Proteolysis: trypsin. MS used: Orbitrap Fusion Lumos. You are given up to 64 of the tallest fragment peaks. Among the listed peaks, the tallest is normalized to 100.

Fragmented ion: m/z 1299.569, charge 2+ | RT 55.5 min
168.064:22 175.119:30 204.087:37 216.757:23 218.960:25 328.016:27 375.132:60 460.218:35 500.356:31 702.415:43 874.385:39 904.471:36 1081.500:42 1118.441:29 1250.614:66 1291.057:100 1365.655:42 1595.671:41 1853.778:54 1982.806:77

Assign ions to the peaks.
y(1) (175.119) | y(4) (500.356) | y(6) (702.415) | y(8) (904.471) | y(12) (1250.614) | y(13) (1365.655) | y(15) (1595.671) | y(17) (1853.778) | y(18) (1982.806) | b(3) (375.132) | b(7) (874.385) | parent-NH3^2 (1291.057)

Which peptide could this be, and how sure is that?
MENLKEEEDDDSSTASDSDVLIR (confidence 0.99)

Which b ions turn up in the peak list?
b3 and b7.